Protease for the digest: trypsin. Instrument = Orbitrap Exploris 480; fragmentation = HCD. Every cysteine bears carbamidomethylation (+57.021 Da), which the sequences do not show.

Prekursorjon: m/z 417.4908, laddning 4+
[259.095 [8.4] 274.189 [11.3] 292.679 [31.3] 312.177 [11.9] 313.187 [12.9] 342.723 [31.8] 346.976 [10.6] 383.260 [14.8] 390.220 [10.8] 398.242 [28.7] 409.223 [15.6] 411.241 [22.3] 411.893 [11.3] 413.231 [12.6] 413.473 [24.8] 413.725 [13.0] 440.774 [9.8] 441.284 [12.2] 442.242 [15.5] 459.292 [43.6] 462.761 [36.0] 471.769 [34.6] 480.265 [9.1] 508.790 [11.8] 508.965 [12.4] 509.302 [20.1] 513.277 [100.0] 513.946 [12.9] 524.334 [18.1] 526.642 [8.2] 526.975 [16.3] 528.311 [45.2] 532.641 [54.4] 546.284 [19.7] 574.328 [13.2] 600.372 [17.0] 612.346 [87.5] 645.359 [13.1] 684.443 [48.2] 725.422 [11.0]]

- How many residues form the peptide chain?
  15 amino acid residues.

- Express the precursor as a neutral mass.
  1665.934 Da, found by subtracting 1.00728 from the m/z and multiplying the difference by 4.

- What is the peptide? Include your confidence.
  AARVDVIEEPKPSKK
Estimated confidence: 0.99
Other candidates: nothing close

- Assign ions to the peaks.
  459.292 (y4), 684.443 (y6), 342.723 (y6 2+), 471.769 (y8 2+), 528.311 (y9 2+), 508.965 (y13 3+), 532.641 (y14 3+), 513.277 (b5), 612.346 (b6), 725.422 (b7), 441.284 (y4-H2O), 398.242 (y7-H2O 2+), 462.761 (y8-H2O 2+), 413.231 (precursor-NH3 4+), 259.095 (internal EE), 313.187 (internal KPS), 442.242 (internal ARVD), 509.302 (y13 3+ M+1)

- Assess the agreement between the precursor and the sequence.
  The mass error is -4.4 ppm, as the calculated m/z is 417.4926.

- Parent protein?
  Large ribosomal subunit protein bL19 (rplS, Q1D6I1), residues 108 to 122.